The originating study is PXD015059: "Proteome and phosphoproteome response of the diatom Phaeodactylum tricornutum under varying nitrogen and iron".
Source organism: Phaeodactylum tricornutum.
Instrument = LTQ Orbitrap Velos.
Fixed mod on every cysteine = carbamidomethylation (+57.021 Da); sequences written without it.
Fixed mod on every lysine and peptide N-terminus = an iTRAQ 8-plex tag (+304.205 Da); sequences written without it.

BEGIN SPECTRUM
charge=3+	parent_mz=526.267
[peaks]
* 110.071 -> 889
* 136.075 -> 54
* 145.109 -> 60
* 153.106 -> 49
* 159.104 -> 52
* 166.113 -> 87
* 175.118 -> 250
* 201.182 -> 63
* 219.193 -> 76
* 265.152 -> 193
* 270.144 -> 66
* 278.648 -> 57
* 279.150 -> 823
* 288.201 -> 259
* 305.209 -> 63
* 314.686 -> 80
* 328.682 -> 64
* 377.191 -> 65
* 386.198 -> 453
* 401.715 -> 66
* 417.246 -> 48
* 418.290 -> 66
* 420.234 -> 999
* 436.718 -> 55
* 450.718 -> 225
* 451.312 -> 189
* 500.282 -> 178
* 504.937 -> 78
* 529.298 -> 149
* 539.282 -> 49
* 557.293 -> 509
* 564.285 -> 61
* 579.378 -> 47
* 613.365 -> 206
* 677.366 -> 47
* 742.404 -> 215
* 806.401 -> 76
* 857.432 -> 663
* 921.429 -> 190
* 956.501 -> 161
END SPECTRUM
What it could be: {"DHVDELM(ox)EIR": "confident"}
Modifications: oxidation on M7; Chemical formula: C59[13C]7H109N18[15N]O23S; Calculated mass: 1575.7870 Da
What each peak is: {"110.07": "Imm-H", "175.12": "y1+", "270.14": "b2-H2O++", "279.15": "b2++", "288.20": "y2+", "305.21": "tag ion", "328.68": "b3++", "377.19": "b4-H2O++", "386.20": "b4++", "417.25": "y3+", "420.23": "b1+", "450.72": "b5++", "500.28": "y4-CH4SO+", "504.94": "precursor-CH4SO+++", "529.30": "a2+", "539.28": "b2-H2O+", "557.29": "b2+", "564.29": "y4+", "613.37": "y5-CH4SO+", "677.37": "y5+", "742.40": "y6-CH4SO+", "806.40": "y6+", "857.43": "y7-CH4SO+", "921.43": "y7+", "956.50": "y8-CH4SO+"}